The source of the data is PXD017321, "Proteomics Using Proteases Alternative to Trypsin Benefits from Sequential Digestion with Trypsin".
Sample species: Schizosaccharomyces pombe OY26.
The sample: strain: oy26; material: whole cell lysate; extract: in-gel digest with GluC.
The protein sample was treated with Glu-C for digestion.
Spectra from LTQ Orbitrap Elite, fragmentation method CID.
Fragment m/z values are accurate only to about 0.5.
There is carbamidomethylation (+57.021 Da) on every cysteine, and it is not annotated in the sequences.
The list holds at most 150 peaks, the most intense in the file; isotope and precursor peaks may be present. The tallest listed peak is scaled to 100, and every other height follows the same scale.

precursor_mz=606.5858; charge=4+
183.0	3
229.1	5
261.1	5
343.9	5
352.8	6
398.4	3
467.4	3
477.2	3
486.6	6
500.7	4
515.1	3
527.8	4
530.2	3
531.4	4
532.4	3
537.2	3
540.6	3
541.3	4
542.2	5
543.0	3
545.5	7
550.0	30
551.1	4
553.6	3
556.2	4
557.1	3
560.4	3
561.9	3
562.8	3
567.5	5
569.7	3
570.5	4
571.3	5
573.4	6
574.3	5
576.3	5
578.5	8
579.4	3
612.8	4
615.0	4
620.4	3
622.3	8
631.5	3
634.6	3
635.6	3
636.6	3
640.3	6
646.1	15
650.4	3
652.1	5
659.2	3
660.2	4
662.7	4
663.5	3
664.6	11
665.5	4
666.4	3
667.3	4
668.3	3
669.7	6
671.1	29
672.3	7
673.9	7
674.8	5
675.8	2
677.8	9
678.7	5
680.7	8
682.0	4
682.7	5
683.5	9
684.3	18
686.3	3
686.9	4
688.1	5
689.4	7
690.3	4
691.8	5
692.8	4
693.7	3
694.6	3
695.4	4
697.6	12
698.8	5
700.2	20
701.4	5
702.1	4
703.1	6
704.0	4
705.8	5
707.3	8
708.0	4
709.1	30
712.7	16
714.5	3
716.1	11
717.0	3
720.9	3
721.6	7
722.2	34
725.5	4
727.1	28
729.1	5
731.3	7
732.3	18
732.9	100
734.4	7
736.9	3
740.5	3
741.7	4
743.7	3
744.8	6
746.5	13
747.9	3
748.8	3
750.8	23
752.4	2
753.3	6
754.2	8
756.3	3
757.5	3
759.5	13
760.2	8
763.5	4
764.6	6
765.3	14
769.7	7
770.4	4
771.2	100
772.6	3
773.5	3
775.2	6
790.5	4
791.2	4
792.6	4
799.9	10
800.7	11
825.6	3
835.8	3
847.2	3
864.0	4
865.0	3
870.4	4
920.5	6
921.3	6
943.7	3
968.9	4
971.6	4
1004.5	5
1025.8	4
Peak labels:
261.1,y2+ +IE
664.6,y12++
700.2,y13++ +A
750.8,y14++ +T
799.9,y15++ +V
671.1,y19+++
709.1,y20+++ +N
771.2,y22+++ +DA
697.6,b7+
727.1,b14++
722.2,b21+++
759.5,b22+++ +I
Sequence: LDANGILKVTAVEKTTGRSAHIE (prob. 99%)
Molecular formula: C104H179N31O35; Precursor mass error: -1.6 ppm; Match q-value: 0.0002; Organism: Schizosaccharomyces pombe; Neutral mass: 2422.314 Da